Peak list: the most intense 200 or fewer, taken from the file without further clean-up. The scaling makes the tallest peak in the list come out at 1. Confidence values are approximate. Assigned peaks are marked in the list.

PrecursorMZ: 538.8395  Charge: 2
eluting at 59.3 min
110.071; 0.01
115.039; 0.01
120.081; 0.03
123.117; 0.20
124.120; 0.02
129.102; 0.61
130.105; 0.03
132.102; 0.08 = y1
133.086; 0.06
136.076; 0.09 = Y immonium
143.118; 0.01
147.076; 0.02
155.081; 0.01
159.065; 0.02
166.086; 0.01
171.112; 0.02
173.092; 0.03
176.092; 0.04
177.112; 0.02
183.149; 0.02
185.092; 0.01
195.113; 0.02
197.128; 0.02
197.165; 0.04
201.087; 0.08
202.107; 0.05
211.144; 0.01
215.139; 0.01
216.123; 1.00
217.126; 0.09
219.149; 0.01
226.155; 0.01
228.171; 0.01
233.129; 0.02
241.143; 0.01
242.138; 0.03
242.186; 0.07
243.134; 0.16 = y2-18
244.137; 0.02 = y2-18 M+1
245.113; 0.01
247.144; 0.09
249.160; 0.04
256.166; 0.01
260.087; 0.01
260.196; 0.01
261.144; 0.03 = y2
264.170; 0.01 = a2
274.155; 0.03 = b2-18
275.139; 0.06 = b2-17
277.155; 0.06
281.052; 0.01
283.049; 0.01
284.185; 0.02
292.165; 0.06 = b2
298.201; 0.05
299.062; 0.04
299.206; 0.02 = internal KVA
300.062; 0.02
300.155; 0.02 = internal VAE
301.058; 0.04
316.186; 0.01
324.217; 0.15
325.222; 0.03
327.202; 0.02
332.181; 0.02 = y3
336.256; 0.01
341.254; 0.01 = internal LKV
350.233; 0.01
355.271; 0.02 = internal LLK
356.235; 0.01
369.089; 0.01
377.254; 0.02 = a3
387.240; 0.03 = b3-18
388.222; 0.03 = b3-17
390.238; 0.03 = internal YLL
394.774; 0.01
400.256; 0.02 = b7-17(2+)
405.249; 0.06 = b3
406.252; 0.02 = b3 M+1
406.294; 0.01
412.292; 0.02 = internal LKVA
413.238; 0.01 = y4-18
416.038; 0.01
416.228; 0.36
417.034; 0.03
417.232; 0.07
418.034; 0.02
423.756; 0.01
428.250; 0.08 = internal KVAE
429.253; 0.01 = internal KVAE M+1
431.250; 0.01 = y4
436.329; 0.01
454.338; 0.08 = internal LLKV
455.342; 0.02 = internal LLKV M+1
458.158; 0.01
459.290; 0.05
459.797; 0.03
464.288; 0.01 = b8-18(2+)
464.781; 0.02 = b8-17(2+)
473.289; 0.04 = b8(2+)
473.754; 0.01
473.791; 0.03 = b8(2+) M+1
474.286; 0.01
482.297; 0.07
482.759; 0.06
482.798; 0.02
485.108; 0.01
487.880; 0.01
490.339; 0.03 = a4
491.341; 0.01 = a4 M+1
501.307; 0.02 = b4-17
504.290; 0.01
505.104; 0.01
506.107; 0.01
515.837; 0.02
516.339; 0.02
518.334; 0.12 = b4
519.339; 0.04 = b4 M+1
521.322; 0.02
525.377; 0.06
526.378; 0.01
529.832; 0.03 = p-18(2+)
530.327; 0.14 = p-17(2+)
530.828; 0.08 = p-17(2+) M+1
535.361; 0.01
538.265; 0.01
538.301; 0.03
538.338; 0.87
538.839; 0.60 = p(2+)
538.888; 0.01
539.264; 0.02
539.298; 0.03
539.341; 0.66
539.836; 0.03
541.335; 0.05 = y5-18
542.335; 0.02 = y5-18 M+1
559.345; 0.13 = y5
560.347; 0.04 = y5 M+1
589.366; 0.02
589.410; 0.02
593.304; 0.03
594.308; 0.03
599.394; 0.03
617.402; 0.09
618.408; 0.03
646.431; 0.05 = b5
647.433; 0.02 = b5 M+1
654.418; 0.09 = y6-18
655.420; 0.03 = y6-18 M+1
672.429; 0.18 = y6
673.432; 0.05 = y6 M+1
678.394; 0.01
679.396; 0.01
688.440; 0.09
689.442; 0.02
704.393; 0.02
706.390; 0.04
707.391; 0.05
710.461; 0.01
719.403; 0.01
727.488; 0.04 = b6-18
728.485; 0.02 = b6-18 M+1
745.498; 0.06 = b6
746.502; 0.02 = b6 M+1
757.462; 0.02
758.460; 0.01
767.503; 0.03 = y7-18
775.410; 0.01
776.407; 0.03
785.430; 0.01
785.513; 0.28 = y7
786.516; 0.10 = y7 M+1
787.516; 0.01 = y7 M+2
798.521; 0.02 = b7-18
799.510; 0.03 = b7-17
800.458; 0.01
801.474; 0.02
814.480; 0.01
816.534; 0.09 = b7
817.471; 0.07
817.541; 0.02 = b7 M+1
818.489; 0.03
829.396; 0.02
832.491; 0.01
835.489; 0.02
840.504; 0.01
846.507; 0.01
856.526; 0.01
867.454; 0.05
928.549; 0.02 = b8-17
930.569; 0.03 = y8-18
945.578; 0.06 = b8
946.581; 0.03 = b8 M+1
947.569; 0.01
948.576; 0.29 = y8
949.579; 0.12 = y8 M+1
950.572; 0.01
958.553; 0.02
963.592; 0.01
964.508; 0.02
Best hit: KYLLKVAEL
Conf.: 0.99
Modified residues: none | Formula: C52H89N11O13 | Mass error: +0.3 ppm | Taxon: Homo sapiens | Order not fixed by the main ion series: none

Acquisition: Source species: Homo sapiens. Peptides analyzed as is, no protease digest. Recorded with HCD fragmentation (instrument: Orbitrap Fusion Lumos).